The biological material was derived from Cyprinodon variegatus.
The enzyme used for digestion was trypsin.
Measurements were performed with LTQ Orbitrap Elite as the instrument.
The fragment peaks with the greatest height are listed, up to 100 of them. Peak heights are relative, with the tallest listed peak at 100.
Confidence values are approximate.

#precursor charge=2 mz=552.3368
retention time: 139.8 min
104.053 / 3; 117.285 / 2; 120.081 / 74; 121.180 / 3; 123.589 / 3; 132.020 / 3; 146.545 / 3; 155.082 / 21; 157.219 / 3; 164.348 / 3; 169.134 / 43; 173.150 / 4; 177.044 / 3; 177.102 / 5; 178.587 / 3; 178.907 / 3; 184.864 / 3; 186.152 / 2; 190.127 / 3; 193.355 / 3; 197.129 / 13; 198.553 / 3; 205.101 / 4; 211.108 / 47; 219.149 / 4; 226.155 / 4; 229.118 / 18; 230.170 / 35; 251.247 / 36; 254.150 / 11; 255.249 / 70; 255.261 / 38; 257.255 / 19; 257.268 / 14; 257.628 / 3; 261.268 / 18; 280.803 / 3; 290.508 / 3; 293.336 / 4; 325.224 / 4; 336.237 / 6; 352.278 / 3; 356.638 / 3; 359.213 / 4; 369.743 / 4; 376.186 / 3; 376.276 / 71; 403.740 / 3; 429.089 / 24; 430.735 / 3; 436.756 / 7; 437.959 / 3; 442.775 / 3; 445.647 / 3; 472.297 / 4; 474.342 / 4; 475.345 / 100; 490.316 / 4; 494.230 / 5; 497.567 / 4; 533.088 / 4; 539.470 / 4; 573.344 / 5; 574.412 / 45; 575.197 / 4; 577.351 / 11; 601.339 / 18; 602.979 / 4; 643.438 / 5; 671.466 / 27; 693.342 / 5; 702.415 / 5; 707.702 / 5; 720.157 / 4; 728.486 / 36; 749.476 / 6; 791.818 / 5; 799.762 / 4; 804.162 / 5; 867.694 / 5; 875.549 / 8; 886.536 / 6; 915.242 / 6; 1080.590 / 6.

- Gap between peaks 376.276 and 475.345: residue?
  The gap equals 99.069 and corresponds to valine (V), which has a residue mass of 99.068.

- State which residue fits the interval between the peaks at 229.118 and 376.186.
  The peaks are 147.068 apart, matching phenylalanine (F) with residue mass 147.068.

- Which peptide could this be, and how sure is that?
  [Acetyl]-SVFGPVVK[TMT6plex]
How sure: very strong
Competing matches: n/a

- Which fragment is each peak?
  376.276 (y1); 475.345 (y2); 574.412 (y3); 671.466 (y4); 336.237 (y4++); 728.486 (y5); 875.549 (y6); 229.118 (b2); 376.186 (b3); 211.108 (b2-H2O); 155.082 (internal-GP); 169.134 (internal-PV-CO); 197.129 (internal-PV); 254.150 (internal-GPV); 120.081 (Imm-F); 230.170 (intact tag)

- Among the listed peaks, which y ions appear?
  y1, y2, y3, y4, y5 and y6.

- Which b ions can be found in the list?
  b2 and b3.

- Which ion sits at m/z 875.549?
  The signal at m/z 875.549 is annotated y6: the last 6 residues (FGPVVK), charge 1+.